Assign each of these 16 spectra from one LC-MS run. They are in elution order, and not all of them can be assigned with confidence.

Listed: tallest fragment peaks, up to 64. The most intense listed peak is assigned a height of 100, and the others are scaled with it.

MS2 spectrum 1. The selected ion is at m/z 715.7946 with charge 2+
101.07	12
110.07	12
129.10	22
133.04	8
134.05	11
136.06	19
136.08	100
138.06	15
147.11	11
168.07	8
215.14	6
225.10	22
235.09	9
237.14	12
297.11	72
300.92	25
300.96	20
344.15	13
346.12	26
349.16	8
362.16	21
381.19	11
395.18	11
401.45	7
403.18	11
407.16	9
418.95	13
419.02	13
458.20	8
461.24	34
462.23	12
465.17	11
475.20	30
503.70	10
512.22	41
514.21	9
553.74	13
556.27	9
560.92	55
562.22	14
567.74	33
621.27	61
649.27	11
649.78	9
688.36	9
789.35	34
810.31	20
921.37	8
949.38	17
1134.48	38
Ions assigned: 136.08 [imm Y], 297.11 [y2], 621.27 [b5], 1134.48 [b10], 789.35 [b7], 461.24 [b4], 567.74 [b10(2+)], 475.20 [b8(2+)], 346.12 [int. C(cam)GQ], 225.10 [b2], 362.16 [b3], 810.31 [y7], 949.38 [b8], 344.15 [b3-H2O], 237.14 [int. HV], 101.07 [imm Q], 110.07 [imm H], 649.27 [b11(2+)], 395.18 [b7(2+)], 134.05 [y1], 465.17 [y4-NH3], 503.70 [b9(2+)], 514.21 [int. PAC(cam)GQ], 407.16 [y3-H2O], 133.04 [imm C(cam)]
Interpretation: SHHVC(cam)PAC(cam)GQYD
Estimated confidence: 0.99
Monoisotopic mass: 1429.5503 Da; Share of listed intensity explained: 63%; Specificity: one end was not made by the enzyme

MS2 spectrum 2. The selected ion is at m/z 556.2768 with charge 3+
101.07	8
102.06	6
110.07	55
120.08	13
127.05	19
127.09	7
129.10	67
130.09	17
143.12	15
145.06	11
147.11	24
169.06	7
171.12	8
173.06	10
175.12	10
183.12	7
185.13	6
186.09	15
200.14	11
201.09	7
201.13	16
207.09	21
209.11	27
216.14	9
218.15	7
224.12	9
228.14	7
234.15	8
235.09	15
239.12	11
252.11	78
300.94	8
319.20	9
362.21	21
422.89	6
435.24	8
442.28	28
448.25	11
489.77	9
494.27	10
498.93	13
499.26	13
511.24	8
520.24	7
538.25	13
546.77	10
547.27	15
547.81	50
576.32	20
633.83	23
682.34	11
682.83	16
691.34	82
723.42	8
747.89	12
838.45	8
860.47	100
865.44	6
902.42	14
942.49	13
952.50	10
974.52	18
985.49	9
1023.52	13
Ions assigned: 691.34 [y12(2+)], 129.10 [y1-H2O], 147.11 [y1], 633.83 [y11(2+)], 362.21 [y6(2+)], 130.09 [y1-NH3], 201.13 [y2-NH3], 682.83 [y12-NH3(2+)], 1023.52 [y9], 120.08 [imm F], 499.26 [y13(3+) M+1], 498.93 [y13(3+)], 747.89 [y13(2+)], 448.25 [y4], 145.06 [a2], 682.34 [y12-H2O(2+)], 200.14 [y2-H2O], 173.06 [b2], 319.20 [y3], 723.42 [y6], 838.45 [y7], 218.15 [y2], 102.06 [imm E]
Interpretation: GDIN(deam)DKANDFKETAK
Estimated confidence: 0.99
Monoisotopic mass: 1665.7846 Da; Share of listed intensity explained: 37%

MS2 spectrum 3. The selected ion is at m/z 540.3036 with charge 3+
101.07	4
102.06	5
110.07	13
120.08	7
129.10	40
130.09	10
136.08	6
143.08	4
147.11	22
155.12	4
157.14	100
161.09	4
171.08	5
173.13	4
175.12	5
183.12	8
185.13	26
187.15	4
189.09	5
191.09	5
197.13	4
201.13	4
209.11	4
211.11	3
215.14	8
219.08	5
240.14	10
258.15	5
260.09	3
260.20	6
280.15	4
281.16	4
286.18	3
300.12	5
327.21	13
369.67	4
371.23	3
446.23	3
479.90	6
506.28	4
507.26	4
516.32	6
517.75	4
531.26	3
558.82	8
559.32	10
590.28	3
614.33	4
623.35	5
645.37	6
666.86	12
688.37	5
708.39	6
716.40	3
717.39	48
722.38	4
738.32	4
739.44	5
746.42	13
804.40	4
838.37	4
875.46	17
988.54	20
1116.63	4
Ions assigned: 157.14 [a2], 717.39 [y12(2+)], 129.10 [y1-H2O], 185.13 [b2], 147.11 [y1], 988.54 [y8], 875.46 [y7], 746.42 [y6], 666.86 [y11(2+)], 130.09 [y1-NH3], 240.14 [int. EK-H2O], 559.32 [y9(2+) M+1], 558.82 [y9(2+)], 215.14 [int. IT], 708.39 [y12-H2O(2+)], 260.20 [y2], 645.37 [y5], 516.32 [y4], 102.06 [imm E], 189.09 [int. TS], 623.35 [y10(2+)], 258.15 [int. EK], 171.08 [int. TS-H2O], 187.15 [int. IT-CO], 101.07 [imm Q], 197.13 [int. IT-H2O], 1116.63 [y9], 161.09 [int. TS-CO], 446.23 [int. TSEK], 371.23 [y3-NH3], 286.18 [b3]
Interpretation: AITSEKLETEQQLK with an M+1 precursor
Estimated confidence: 0.99
Monoisotopic mass: 1616.8621 Da; Share of listed intensity explained: 72%

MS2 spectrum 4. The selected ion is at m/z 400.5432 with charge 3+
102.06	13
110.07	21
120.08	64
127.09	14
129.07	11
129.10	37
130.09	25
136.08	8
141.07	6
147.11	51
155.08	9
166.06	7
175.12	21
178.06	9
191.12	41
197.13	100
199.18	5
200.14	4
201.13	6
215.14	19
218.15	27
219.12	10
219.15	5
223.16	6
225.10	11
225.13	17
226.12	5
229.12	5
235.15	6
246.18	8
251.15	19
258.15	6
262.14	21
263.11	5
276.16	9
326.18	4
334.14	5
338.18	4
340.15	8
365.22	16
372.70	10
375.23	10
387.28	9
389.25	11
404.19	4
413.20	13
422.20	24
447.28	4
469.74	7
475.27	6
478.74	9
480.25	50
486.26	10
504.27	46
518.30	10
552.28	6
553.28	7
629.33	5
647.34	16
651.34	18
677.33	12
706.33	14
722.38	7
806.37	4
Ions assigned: 147.11 [y1], 504.27 [y4], 129.10 [y1-H2O], 130.09 [y1-NH3], 422.20 [y7(2+)], 110.07 [imm H], 262.14 [y2], 215.14 [a2], 225.13 [b2-H2O], 706.33 [y6], 413.20 [y7-H2O(2+)], 102.06 [a1], 677.33 [b6-H2O], 486.26 [y4-H2O], 375.23 [y3], 478.74 [y8(2+)], 469.74 [y8-H2O(2+)], 475.27 [b4-H2O], 338.18 [int. LHS], 806.37 [b7-H2O]
Interpretation: ELLHSDELDK with an M+1 precursor
Estimated confidence: 0.99
Monoisotopic mass: 1197.5877 Da; Share of listed intensity explained: 37%

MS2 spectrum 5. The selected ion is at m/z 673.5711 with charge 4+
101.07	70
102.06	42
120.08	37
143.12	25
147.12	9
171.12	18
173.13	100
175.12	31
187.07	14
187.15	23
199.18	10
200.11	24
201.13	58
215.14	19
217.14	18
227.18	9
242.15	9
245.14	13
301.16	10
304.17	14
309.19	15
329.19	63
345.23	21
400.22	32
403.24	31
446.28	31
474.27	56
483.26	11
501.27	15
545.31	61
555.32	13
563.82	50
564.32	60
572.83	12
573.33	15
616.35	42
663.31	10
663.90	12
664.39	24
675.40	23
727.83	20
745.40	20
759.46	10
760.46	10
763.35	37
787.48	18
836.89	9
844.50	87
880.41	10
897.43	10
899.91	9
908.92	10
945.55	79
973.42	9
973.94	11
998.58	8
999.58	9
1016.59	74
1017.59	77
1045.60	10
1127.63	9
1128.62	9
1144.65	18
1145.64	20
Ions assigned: 545.31 [y5], 474.27 [y4], 616.35 [y6], 102.06 [imm E], 763.35 [b13(2+)], 120.08 [imm F], 175.12 [y1], 403.24 [y3], 727.83 [b12(2+)], 745.40 [y7], 217.14 [a2], 304.17 [y2], 245.14 [b2], 908.92 [b16(2+)], 880.41 [b15(2+)], 663.31 [b11(2+)], 899.91 [b16-H2O(2+)], 836.89 [b14(2+)], 242.15 [int. AAV]
Interpretation: MLFDTHTHLNDEAFSGEEAAAVER with an M+1 precursor
Estimated confidence: 0.99
Monoisotopic mass: 2689.2078 Da; Share of listed intensity explained: 28%

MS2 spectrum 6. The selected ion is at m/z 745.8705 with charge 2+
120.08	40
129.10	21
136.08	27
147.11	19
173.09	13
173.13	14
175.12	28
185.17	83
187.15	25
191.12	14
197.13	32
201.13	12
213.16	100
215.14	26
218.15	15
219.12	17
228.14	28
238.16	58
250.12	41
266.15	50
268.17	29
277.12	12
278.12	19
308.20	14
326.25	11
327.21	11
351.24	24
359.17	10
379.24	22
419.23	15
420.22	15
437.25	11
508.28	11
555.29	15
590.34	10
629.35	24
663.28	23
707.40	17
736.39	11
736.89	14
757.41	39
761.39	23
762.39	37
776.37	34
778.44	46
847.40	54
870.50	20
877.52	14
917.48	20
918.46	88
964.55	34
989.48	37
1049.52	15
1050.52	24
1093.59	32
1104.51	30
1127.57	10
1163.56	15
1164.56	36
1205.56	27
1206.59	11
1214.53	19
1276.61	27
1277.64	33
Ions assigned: 847.40 [y7], 120.08 [imm F], 989.48 [y9], 776.37 [y6], 197.13 [b2-H2O], 1104.51 [y10], 268.17 [b3-H2O], 175.12 [y1], 1276.61 [y12], 1205.56 [y11], 215.14 [b2], 187.15 [a2], 663.28 [y5], 555.29 [b6-H2O], 327.21 [int. AAAI]
Interpretation: LTATDAAAIN(-nh3)EFDR
Estimated confidence: 0.70

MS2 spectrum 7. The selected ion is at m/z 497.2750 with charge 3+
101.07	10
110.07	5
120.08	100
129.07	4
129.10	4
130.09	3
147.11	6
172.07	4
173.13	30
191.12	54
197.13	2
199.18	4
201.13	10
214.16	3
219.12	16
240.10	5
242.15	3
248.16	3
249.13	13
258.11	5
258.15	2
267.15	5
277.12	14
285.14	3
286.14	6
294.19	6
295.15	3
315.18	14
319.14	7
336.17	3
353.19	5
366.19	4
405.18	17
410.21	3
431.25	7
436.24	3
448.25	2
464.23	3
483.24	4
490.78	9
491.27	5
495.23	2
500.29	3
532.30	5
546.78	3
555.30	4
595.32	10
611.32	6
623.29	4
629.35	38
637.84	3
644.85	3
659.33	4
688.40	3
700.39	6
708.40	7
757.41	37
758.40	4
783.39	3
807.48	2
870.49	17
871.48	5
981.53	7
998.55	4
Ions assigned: 120.08 [imm F], 173.13 [a2], 201.13 [b2], 319.14 [int. GNF], 147.11 [y1], 491.27 [parent-NH3(3+)], 871.48 [y7], 110.07 [imm H], 129.10 [y1-H2O], 758.40 [y6], 659.33 [y5], 130.09 [y1-NH3], 644.85 [y11(2+)], 436.24 [y7(2+)], 258.15 [b3], 807.48 [y7-CH4SO]
Interpretation: SLGNFVLVHDM(ox)IK with an M+1 precursor
Estimated confidence: 0.70

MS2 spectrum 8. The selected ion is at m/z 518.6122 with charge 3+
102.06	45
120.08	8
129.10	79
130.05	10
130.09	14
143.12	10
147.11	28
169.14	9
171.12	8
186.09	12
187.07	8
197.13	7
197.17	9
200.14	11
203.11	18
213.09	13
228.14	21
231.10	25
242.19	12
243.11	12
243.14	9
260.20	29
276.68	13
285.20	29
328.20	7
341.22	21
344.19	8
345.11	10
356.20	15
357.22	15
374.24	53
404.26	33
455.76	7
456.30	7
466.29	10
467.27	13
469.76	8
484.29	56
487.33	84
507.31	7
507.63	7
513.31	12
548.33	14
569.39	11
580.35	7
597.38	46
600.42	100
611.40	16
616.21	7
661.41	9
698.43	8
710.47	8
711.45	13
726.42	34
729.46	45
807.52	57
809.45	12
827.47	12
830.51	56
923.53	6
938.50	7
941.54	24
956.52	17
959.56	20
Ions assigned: 129.10 [y1-H2O], 807.52 [y7], 404.26 [y7(2+)], 260.20 [y2], 147.11 [y1], 611.40 [y5], 130.09 [y1-NH3], 242.19 [y2-H2O], 710.47 [y6], 187.07 [b2], 616.21 [b7-H2O]
Interpretation: AN(deam)GGDMSLPVTHLLK
Estimated confidence: 0.75

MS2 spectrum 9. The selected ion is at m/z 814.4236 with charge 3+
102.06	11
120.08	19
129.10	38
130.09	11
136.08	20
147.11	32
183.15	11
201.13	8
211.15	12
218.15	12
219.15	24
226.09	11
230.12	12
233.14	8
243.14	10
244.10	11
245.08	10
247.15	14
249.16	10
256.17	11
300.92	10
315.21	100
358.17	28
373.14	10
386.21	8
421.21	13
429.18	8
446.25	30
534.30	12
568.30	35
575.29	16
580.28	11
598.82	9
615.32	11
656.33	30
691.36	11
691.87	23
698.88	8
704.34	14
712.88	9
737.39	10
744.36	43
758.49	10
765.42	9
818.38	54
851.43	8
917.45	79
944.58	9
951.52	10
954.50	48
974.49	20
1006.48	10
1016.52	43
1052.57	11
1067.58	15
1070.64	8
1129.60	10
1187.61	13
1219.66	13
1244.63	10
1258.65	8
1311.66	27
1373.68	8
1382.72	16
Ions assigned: 315.21 [y3], 917.45 [y8], 818.38 [y7], 954.50 [b8], 1016.52 [y9], 744.36 [b6], 129.10 [y1-H2O], 147.11 [y1], 446.25 [y4], 656.33 [b11(2+)], 358.17 [int. LED], 1311.66 [b11], 120.08 [b2-H2O(2+)], 575.29 [y5], 1067.58 [b9], 704.34 [y6], 421.21 [b7(2+)], 534.30 [b9(2+)], 230.12 [int. TQ], 211.15 [int. PL], 218.15 [y2], 244.10 [int. NE], 102.06 [imm E], 130.09 [y1-NH3], 226.09 [int. NE-H2O], 183.15 [int. PL-CO], 615.32 [b5], 373.14 [int. NEE], 1244.63 [y11], 243.14 [int. LE], 245.08 [int. ED], 1129.60 [y10], 598.82 [b10(2+)], 712.88 [b12(2+)], 201.13 [y2-NH3], 1373.68 [y12], 429.18 [int. EMPA], 386.21 [b3]
Interpretation: KQETQEPLLEDLVVNEEMPAK with an M+1 precursor
Estimated confidence: 0.99
Monoisotopic mass: 2439.2203 Da; Share of listed intensity explained: 71%

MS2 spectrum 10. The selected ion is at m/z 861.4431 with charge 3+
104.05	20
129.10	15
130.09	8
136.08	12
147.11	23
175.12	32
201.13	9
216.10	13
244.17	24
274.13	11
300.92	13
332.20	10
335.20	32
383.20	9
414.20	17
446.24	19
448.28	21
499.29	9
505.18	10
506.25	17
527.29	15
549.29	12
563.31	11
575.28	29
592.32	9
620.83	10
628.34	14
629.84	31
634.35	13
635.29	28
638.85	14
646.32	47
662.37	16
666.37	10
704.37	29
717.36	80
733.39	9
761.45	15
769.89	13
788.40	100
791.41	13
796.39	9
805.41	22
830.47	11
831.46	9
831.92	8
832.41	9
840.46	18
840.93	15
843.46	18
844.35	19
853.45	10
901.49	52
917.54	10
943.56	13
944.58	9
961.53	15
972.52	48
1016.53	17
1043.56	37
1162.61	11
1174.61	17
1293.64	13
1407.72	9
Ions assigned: 788.40 [y8], 717.36 [y7], 901.49 [y9], 972.52 [y10], 646.32 [y6], 1043.56 [y11], 629.84 [b14-H2O(2+)], 704.37 [b15(2+)], 575.28 [y5], 147.11 [y1], 805.41 [b17(2+)], 104.05 [imm M], 446.24 [y4], 1174.61 [y12], 662.37 [b6], 840.93 [b18(2+)], 129.10 [y1-H2O], 761.45 [b7], 638.85 [b14(2+)], 216.10 [b2], 769.89 [b16(2+)], 549.29 [b5], 274.13 [int. MAA], 332.20 [y3], 917.54 [b9], 832.41 [b18-NH3(2+)], 201.13 [y2-NH3], 1407.72 [b15], 831.92 [b18-H2O(2+)], 130.09 [y1-NH3]
Interpretation: TNPHVIVVGGGTSGMMAAIAAAENNAK with an M+1 precursor
Estimated confidence: 0.99
Monoisotopic mass: 2580.2788 Da; Share of listed intensity explained: 60%

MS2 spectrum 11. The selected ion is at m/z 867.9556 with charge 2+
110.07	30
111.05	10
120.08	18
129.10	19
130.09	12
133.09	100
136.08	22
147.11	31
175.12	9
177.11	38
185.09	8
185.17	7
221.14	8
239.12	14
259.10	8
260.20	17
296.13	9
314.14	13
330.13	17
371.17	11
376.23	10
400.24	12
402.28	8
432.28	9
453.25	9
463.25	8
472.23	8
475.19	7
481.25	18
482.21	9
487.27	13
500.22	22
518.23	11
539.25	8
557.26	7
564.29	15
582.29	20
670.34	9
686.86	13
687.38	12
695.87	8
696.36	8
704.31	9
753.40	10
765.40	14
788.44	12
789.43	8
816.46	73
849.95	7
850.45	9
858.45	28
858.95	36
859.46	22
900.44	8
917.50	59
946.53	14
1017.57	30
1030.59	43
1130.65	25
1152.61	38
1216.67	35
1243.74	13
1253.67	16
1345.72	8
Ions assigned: 816.46 [y8], 917.50 [y9], 1030.59 [y10], 858.95 [parent-H2O(2+) M+1], 1216.67 [y11], 147.11 [y1], 858.45 [parent-H2O(2+)], 500.22 [b5-H2O], 129.10 [y1-H2O], 120.08 [imm F], 260.20 [y2], 765.40 [y14(2+)], 314.14 [int. PSE], 130.09 [y1-NH3], 371.17 [b4-H2O], 518.23 [b5], 704.31 [b6], 296.13 [int. PSE-H2O], 432.28 [y4], 1345.72 [y12], 900.44 [b8-H2O]
Interpretation: FGPSEWLTPATDATLK with an M+1 precursor
Estimated confidence: 0.99
Monoisotopic mass: 1732.8672 Da; Share of listed intensity explained: 42%

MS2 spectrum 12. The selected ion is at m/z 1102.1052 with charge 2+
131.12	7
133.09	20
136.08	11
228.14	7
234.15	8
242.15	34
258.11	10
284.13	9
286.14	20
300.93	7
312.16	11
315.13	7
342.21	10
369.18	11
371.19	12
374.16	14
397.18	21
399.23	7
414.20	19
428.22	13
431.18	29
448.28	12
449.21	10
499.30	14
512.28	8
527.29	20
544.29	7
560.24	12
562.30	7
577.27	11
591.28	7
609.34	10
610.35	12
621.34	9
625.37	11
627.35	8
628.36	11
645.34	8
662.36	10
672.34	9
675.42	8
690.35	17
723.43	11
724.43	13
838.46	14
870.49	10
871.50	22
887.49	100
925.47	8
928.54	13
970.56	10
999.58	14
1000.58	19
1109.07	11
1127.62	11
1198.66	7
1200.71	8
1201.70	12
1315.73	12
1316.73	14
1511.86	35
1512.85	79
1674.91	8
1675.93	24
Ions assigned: 887.49 [y8], 1512.85 [y14 M+1], 1511.86 [y14], 242.15 [b2], 1675.93 [y15 M+1], 527.29 [b5], 286.14 [int. EGV], 414.20 [int. QEGV], 1000.58 [y9], 690.35 [b6], 499.30 [a5], 1316.73 [y12 M+1], 428.22 [b4], 371.19 [b3], 448.28 [y4], 1315.73 [y12], 625.37 [int. PVDSLI], 136.08 [imm Y], 312.16 [int. PVD], 662.36 [a6], 449.21 [int. EGVY], 672.34 [b6-H2O], 512.28 [int. PVDSL], 1674.91 [y15], 234.15 [y2], 315.13 [int. QEG]
Interpretation: IQEGVYPVDSLIPDQVTLSK with an M+2 precursor
Estimated confidence: 0.99
Monoisotopic mass: 2200.1627 Da; Share of listed intensity explained: 56%

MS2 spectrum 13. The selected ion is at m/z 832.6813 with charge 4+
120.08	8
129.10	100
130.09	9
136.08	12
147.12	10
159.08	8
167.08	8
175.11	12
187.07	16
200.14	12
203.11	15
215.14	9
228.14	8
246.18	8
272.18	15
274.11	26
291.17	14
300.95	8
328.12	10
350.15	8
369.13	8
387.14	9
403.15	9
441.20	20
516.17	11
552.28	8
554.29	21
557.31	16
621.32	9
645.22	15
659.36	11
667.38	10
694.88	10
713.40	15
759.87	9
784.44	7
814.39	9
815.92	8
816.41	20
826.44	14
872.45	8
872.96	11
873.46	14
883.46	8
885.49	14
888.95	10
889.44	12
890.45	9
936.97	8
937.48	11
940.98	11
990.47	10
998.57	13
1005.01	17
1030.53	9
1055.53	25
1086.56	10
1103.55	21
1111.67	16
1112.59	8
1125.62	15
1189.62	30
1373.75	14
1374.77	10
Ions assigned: 1189.62 [y10], 1055.53 [y19(2+)], 1103.55 [b10], 1005.01 [y18(2+)], 557.31 [y5-CH4SO], 203.11 [b2], 1125.62 [y10-CH4SO], 136.08 [imm Y], 175.11 [a2], 659.36 [y11(2+)], 940.98 [y16(2+)], 694.88 [y12(2+)], 990.47 [b9], 621.32 [y5], 552.28 [b10(2+)], 120.08 [imm F], 883.46 [y15(2+)]
Interpretation: TTDMDKIQGLITGADDYVAKPFNPLEVM(ox)AR with an M+2 precursor
Estimated confidence: 0.90
Monoisotopic mass: 3324.6370 Da; Share of listed intensity explained: 28%

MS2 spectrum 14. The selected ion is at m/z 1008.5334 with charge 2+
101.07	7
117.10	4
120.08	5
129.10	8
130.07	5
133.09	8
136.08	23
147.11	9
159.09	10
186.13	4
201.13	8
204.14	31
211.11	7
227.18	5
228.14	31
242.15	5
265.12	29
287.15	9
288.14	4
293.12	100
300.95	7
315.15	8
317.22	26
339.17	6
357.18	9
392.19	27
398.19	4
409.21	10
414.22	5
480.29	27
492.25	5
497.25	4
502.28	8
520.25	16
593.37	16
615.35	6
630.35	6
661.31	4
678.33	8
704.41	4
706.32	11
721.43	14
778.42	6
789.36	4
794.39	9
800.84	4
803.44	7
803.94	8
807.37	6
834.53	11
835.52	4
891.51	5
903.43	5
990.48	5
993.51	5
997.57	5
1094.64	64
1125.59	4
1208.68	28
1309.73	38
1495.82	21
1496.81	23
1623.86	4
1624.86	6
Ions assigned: 293.12 [b2], 1094.64 [y9], 1309.73 [y11], 228.14 [int. VQ], 204.14 [y2], 265.12 [a2], 1208.68 [y10], 480.29 [y4], 392.19 [b3], 317.22 [y3], 136.08 [imm Y], 1496.81 [y12 M+1], 1495.82 [y12], 593.37 [y5], 520.25 [b4], 721.43 [y6], 834.53 [y7], 706.32 [b5], 159.09 [imm W], 357.18 [int. EVQ], 147.11 [y1], 287.15 [int. QW-CO], 315.15 [int. QW], 678.33 [a5], 129.10 [y1-H2O], 803.94 [y13-H2O(2+) M+1], 101.07 [imm Q], 803.44 [y13-H2O(2+)], 778.42 [int. PYLQLY], 1624.86 [y13 M+1], 339.17 [int. EVQ-H2O], 807.37 [b6], 615.35 [int. PYLQL], 414.22 [int. VQW], 242.15 [int. LQ], 492.25 [a4], 1623.86 [y13], 704.41 [y6-NH3], 186.13 [y2-H2O], 789.36 [b6-H2O], 288.14 [int. WT]
Interpretation: YEVQWTNPYLQLYLGK with an M+1 precursor
Estimated confidence: 0.99
Monoisotopic mass: 2014.0200 Da; Share of listed intensity explained: 84%

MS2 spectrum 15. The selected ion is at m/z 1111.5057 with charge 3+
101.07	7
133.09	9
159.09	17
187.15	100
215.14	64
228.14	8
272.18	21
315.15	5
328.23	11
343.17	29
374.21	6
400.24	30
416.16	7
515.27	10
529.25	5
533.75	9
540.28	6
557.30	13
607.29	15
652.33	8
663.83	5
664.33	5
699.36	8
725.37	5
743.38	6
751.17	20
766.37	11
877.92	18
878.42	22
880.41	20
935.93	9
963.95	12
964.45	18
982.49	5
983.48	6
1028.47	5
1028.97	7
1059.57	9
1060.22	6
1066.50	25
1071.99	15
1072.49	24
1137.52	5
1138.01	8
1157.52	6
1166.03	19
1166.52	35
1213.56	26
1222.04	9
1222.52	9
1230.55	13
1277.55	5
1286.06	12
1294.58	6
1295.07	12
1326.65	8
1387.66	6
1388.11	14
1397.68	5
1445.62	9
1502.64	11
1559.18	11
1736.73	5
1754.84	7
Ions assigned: 1166.52 [y20(2+) M+1], 400.24 [y3], 343.17 [int. LND], 1213.56 [y9], 1066.50 [y8], 1072.49 [y18(2+) M+1], 878.42 [y14(2+) M+1], 272.18 [y2], 880.41 [y7], 1166.03 [y20(2+)], 964.45 [y16(2+) M+1], 877.92 [y14(2+)], 159.09 [imm W], 1071.99 [y18(2+)], 607.29 [y9(2+)], 963.95 [y16(2+)], 766.37 [y6], 515.27 [y4], 533.75 [y8(2+)], 1445.62 [b13-NH3], 699.36 [y11(2+)], 652.33 [y5], 1326.65 [y10], 228.14 [b2], 1028.97 [y17(2+) M+1], 416.16 [int. GDGW], 1754.84 [y14], 101.07 [imm Q], 1157.52 [y20-NH3(2+)], 983.48 [b8-H2O], 664.33 [y10(2+) M+1], 663.83 [y10(2+)], 1397.68 [y11], 1028.47 [y17(2+)], 1137.52 [y19(2+)]
Interpretation: NILNDW(ox)QTGMSEGDGWNALFWNNHDQPR with an M+1 precursor
Estimated confidence: 0.95
Monoisotopic mass: 3330.4537 Da; Share of listed intensity explained: 55%

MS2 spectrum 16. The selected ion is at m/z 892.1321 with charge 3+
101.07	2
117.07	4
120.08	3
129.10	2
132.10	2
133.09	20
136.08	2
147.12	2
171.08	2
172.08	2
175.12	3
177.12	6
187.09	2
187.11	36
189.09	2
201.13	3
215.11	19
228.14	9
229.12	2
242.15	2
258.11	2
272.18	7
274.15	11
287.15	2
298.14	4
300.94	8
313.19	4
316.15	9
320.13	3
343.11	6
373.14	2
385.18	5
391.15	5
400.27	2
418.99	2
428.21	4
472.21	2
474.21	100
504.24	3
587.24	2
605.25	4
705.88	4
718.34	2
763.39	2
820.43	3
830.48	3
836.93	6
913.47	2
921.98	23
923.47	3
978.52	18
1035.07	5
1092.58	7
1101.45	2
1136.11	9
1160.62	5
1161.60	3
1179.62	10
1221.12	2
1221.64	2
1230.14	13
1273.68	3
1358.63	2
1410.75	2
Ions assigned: 187.11 [a2], 921.98 [y16(2+)], 215.11 [b2], 978.52 [y17(2+)], 1230.14 [y22(2+)], 1179.62 [y21(2+)], 316.15 [b3], 1136.11 [y20(2+)], 272.18 [y2], 1092.58 [y19(2+)], 836.93 [y14(2+)], 1035.07 [y18(2+)], 391.15 [int. TSSD], 1160.62 [y10], 385.18 [b4-H2O], 605.25 [b6], 298.14 [b3-H2O], 705.88 [y12(2+)], 830.48 [y7], 201.13 [int. VT], 120.08 [imm F], 820.43 [y22(3+)], 175.12 [y1], 1273.68 [y11], 718.34 [b7], 189.09 [int. TS], 1221.12 [y22-H2O(2+)], 913.47 [y16-NH3(2+)], 400.27 [y3], 171.08 [int. TS-H2O], 587.24 [b6-H2O], 229.12 [int. DI], 763.39 [y13(2+)], 373.14 [int. QDE], 101.07 [imm Q], 472.21 [b5-H2O], 1410.75 [y12], 1221.64 [y22-NH3(2+)]
Interpretation: DVTSSDILGIFDHLSQDETSLKPR with an M+1 precursor
Estimated confidence: 0.99
Monoisotopic mass: 2672.3293 Da; Share of listed intensity explained: 53%

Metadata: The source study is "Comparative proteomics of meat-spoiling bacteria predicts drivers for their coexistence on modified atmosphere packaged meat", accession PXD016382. Sample details: material: bacterial cells; medium: meat simulation medium; time: exponential growth phase. The peptides come from proteins digested with trypsin. Recorded with HCD fragmentation (instrument: Q Exactive HF-X).